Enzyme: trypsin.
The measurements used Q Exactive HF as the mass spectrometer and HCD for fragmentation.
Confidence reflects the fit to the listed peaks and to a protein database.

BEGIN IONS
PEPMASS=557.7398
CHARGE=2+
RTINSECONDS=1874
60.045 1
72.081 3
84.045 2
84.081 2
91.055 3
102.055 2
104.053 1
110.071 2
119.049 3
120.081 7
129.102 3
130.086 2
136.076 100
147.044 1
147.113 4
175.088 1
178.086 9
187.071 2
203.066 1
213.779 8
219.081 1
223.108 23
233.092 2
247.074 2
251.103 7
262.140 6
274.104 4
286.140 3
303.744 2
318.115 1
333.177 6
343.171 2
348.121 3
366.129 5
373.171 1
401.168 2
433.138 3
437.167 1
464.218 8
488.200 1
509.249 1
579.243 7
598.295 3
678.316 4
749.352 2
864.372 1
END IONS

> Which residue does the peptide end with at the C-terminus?
Lysine, written K.

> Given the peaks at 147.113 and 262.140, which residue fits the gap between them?
The distance between the peaks is 115.027, which fits the residue mass of aspartate (D), 115.027.

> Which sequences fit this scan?
YSDAVDMADK
Conf.: near certain

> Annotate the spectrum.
[(136.076, "imm(Y)"), (223.108, "a2"), (464.218, "y4"), (251.103, "b2"), (579.243, "y5"), (333.177, "y3"), (262.140, "y2"), (366.129, "b3"), (678.316, "y6"), (147.113, "y1"), (274.104, "internal-SDA"), (129.102, "y1-H2O"), (72.081, "imm(V)"), (348.121, "b3-H2O"), (286.140, "internal-DAV"), (433.138, "internal-DMAD"), (187.071, "internal-DA"), (749.352, "y7"), (401.168, "internal-DAVD"), (130.086, "y1-NH3"), (84.081, "imm(K-NH3)"), (247.074, "internal-DM"), (233.092, "b2-H2O"), (437.167, "b4"), (104.053, "imm(M)"), (219.081, "internal-DM-CO"), (203.066, "internal-SD"), (60.045, "imm(S)"), (864.372, "y8"), (373.171, "internal-SDAV")]

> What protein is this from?
Glutamine synthetase (FTRO_0021440, A0A3F3GY18), residues 205 to 214.

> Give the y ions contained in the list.
y1, y2, y3, y4, y5, y6, y7 and y8.